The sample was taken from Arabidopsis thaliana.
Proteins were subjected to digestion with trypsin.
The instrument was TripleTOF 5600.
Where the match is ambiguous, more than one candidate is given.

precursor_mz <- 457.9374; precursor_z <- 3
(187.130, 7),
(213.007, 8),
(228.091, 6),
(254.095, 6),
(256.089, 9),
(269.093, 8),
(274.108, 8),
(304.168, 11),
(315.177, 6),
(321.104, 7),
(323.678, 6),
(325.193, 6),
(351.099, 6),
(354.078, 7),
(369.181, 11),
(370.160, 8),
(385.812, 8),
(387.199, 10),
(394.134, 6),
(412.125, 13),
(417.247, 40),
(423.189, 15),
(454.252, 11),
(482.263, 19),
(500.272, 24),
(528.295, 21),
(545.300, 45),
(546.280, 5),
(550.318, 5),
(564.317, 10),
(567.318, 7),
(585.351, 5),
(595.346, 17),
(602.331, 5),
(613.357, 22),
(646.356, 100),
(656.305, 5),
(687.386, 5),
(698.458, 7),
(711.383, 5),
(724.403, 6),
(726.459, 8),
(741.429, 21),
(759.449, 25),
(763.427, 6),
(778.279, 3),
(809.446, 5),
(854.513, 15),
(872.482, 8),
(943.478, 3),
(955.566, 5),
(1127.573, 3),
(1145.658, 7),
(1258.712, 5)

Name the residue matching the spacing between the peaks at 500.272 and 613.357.
For a gap of 113.085, the match is leucine or isoleucine (L/I), with residue mass 113.084.

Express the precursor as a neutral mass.
Neutral mass: 1370.790 Da; formula: (m/z − 1.00728) × 3.

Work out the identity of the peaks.
| m/z | ion |
|---|---|
| 417.25 | y3 |
| 545.30 | y4 |
| 646.36 | y5 |
| 323.68 | y5^2 |
| 759.45 | y6 |
| 1258.71 | y11 |
| 500.27 | b5 |
| 613.36 | b6 |
| 741.43 | y6-18 |
| 854.51 | y7-18 |
| 955.57 | y8-18 |
| 564.32 | y10-18^2 |
| 482.26 | b5-18 |
| 595.35 | b6-18 |

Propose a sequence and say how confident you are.
1. IIDGTLLTQIER (0.99)

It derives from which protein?
Coatomer subunit gamma (At4g34450, Q0WW26), residues 133 to 144.

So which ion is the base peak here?
The peak at m/z 646.356 comes from y5, that is, the last 5 residues (TQIER), charge 1+.